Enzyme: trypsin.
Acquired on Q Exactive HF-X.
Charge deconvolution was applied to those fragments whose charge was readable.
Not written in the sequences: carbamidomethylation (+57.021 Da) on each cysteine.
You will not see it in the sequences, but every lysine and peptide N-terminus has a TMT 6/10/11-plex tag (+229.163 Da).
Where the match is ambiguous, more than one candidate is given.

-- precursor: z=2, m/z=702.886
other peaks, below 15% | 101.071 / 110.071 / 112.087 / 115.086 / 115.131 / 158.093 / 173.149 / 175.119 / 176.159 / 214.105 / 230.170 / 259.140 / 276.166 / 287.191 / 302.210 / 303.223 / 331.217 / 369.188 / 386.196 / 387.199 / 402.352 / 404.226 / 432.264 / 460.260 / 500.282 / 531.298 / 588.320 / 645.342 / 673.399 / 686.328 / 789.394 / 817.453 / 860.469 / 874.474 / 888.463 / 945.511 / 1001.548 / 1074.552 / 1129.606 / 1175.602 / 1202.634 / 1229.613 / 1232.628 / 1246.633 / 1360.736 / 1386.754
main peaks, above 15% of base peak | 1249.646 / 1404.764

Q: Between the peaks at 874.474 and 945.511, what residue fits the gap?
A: The peaks are 71.037 apart, matching alanine (A) with residue mass 71.037.

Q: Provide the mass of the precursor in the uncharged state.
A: 1403.757 Da, found by subtracting 1.00728 from the m/z and multiplying the difference by 2.

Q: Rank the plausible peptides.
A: TEAGGSGVLQTR
How sure: 99%

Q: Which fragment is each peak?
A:
m/z 175.119: y1
m/z 276.166: y2
m/z 404.226: y3
m/z 673.399: y6
m/z 817.453: y8
m/z 874.474: y9
m/z 945.511: y10
m/z 1074.552: y11
m/z 331.217: b1
m/z 460.260: b2
m/z 531.298: b3
m/z 588.320: b4
m/z 645.342: b5
m/z 789.394: b7
m/z 888.463: b8
m/z 1001.548: b9
m/z 1129.606: b10
m/z 158.093: y1-NH3
m/z 259.140: y2-NH3
m/z 387.199: y3-NH3
m/z 500.282: y4-NH3
m/z 303.223: a1
m/z 432.264: a2
m/z 860.469: a8
m/z 1404.764: p
m/z 101.071: Q immonium
m/z 112.087: R-NH3 immonium
m/z 230.170: whole tag

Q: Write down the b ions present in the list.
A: b1, b2, b3, b4, b5, b7, b8, b9 and b10.

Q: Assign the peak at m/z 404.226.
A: The peak at m/z 404.226 is the ion y3, which here means the last 3 residues (QTR), charge 1+.

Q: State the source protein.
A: EH domain-binding protein 1-like protein 1 (EHBP1L1, Q8N3D4), residues 656 to 667.